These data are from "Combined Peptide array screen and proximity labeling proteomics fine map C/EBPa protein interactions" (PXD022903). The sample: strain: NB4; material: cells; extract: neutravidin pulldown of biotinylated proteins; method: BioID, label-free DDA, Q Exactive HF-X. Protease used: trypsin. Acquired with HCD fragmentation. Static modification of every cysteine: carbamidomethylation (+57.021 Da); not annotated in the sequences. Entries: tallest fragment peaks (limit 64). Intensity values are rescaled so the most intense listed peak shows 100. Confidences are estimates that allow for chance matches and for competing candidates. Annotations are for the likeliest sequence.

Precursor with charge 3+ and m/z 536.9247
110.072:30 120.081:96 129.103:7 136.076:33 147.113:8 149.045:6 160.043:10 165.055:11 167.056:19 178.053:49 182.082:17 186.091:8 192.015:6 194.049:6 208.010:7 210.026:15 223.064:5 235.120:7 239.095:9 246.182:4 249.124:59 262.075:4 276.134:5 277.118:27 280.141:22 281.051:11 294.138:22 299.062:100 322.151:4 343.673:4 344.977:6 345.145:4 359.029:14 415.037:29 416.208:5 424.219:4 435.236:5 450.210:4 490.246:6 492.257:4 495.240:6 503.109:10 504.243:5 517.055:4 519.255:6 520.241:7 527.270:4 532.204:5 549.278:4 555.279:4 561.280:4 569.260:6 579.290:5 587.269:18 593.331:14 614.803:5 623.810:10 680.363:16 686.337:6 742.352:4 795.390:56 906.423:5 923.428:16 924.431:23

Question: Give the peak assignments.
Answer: y1 +Y = 182.082, y2 +Y = 345.145, y8 = 923.428, b2 +HP = 235.120, b4 +NT = 450.210, b5 +H = 587.269, b5^2 = 294.138, b6 +V = 686.337, b6^2 = 343.673, b9^2 +PSH = 504.243, b5-18 = 569.260, b9-18^2 = 495.240, b12-18^2 = 623.810, internal PSH = 322.151, internal THVP = 435.236, internal PSHLG = 492.257, internal PNTHV = 549.278, internal PSHLGS = 579.290, Imm-H = 110.072, Imm-Y = 136.076

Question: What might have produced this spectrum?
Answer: HPNTHVPSHLGSYY (confidence 99%)
Likely interfering peptide: FEDSPSYVK/2 at m/z 536.25, with y1 = 147.113, y2 = 246.182, b2 = 277.118, y5 = 593.331, y6 = 680.363, y7 = 795.390, y8 = 924.431